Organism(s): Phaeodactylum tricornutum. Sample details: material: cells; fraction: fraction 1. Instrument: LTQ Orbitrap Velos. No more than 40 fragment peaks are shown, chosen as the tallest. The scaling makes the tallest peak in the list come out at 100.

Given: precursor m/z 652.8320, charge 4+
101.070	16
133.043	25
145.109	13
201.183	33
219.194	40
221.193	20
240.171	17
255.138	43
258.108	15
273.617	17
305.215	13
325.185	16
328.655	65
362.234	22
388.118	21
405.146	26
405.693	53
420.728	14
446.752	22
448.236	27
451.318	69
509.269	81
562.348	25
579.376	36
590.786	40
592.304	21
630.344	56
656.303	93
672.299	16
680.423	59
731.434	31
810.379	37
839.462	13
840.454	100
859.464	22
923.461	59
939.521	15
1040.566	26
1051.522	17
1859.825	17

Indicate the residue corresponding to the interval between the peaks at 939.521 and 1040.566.
The match is threonine (T): gap 101.045, residue mass 101.048.

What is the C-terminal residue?
Lysine, written K.

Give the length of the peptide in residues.
Number of residues: 17.

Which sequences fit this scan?
(itraq8)-GM(ox)M(ox)PGIQEM(ox)LQTVC(cam)TQK(itraq8) [99%]

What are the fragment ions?
- 101.070: imm Q
- 133.043: imm C(cam)
- 258.108: int QE
- 305.215: whole tag
- 362.234: b1
- 405.146: int QEM(ox)
- 420.728: y4 2+
- 451.318: y1
- 509.269: b2
- 562.348: y2-NH3
- 579.376: y2
- 592.304: b3-CH4SO
- 656.303: b3
- 672.299: int PGIQEM(ox)
- 680.423: y3
- 810.379: b5
- 840.454: y4
- 859.464: b6-CH4SO
- 923.461: b6
- 939.521: y5
- 1040.566: y6
- 1051.522: b7

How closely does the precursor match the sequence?
Since the calculated m/z is 652.8320, the error works out to 0.0 ppm.

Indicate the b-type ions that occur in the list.
b1, b2, b3, b5, b6 and b7.